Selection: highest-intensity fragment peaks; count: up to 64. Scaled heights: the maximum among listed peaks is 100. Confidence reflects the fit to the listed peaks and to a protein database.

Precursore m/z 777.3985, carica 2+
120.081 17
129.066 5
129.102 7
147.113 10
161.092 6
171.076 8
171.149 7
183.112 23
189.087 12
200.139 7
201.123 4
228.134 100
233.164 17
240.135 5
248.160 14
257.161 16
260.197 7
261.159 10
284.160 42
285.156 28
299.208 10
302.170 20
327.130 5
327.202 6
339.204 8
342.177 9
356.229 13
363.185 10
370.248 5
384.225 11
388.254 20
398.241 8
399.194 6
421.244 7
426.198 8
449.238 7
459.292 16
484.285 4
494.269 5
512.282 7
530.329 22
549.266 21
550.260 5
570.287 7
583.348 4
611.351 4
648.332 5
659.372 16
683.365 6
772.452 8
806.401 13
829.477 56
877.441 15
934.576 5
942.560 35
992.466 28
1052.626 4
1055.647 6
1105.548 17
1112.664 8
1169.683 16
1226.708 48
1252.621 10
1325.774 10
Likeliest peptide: TSLFIDAGTVWDTK
Assignment confidence: 0.99
Modified residues: none | Chemical formula: C71H108N16O23 | Backbone bonds with an ion: 11 of 13 | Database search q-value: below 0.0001 | Precursor neutral mass: 1552.782 Da | Residues whose order the peaks leave open: T1-S2, G8-T9
Fragment annotation:
120.081 17 immonium F
129.066 5 unknown
129.102 7 y1-H2O+
147.113 10 y1+
161.092 6 a2+
171.076 8 b2-H2O+
171.149 7 unknown
183.112 23 unknown
189.087 12 b2+
200.139 7 unknown
201.123 4 unknown
228.134 100 unknown
233.164 17 unknown
240.135 5 unknown
248.160 14 y2+
257.161 16 unknown
260.197 7 unknown
261.159 10 unknown
284.160 42 b3-H2O+
285.156 28 unknown
299.208 10 unknown
302.170 20 b3+
327.130 5 unknown
327.202 6 unknown
339.204 8 unknown
342.177 9 unknown
356.229 13 unknown
363.185 10 y3+
370.248 5 unknown
384.225 11 unknown
388.254 20 unknown
398.241 8 unknown
399.194 6 unknown
421.244 7 a4+
426.198 8 unknown
449.238 7 b4+
459.292 16 unknown
484.285 4 unknown
494.269 5 unknown
512.282 7 unknown
530.329 22 unknown
549.266 21 y4+
550.260 5 unknown
570.287 7 unknown
583.348 4 unknown
611.351 4 unknown
648.332 5 y5+
659.372 16 unknown
683.365 6 unknown
772.452 8 unknown
806.401 13 y7+
829.477 56 unknown
877.441 15 y8+
934.576 5 unknown
942.560 35 unknown
992.466 28 y9+
1052.626 4 unknown
1055.647 6 unknown
1105.548 17 y10+
1112.664 8 unknown
1169.683 16 unknown
1226.708 48 unknown
1252.621 10 y11+
1325.774 10 unknown

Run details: Proteins were cut into peptides with trypsin. MS2 spectra: HCD, acquired on Q Exactive.